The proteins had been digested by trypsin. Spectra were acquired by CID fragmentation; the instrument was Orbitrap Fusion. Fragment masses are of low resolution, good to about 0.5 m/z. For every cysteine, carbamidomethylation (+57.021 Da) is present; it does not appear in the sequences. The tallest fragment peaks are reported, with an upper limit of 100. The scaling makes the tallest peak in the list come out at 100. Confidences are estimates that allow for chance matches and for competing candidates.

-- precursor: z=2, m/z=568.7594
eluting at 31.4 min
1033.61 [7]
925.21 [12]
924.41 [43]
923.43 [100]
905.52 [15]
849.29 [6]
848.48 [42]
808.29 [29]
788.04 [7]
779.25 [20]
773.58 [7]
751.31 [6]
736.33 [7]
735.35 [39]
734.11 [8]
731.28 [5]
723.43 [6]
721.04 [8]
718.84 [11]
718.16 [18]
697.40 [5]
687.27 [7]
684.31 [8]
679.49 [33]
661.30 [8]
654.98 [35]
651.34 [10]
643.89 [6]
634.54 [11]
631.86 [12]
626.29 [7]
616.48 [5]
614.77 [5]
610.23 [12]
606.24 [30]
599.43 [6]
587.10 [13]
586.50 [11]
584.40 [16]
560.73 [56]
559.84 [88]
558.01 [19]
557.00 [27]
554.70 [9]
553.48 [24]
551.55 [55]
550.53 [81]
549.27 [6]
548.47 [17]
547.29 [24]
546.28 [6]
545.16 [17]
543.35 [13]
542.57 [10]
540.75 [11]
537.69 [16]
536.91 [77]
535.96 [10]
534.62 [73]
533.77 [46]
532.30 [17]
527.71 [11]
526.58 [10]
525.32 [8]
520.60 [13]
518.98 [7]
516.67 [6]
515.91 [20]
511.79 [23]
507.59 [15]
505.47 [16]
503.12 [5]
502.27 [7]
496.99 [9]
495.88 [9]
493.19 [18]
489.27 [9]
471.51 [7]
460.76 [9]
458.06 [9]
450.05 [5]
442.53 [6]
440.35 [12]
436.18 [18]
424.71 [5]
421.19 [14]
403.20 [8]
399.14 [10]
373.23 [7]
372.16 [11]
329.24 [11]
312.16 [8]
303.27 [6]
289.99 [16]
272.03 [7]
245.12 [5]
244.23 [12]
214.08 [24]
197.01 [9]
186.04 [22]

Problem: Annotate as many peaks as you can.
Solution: {"436.18": "y4", "493.19": "y5", "550.53": "y6", "679.49": "y7", "808.29": "y8", "923.43": "y9", "511.79": "y10(2+)", "214.08": "b2", "329.24": "b3", "458.06": "b4", "587.10": "b5", "905.52": "b9", "661.30": "y7-H2O", "197.01": "b2-NH3", "312.16": "b3-NH3", "440.35": "b4-H2O", "626.29": "b6-H2O", "684.31": "b7-NH3", "186.04": "a2", "559.84": "precursor-H2O(2+)", "924.41": "y9 iso1"}

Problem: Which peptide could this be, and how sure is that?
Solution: NVDEEGGGFGR
Confidence: 99%
Other possibilities: -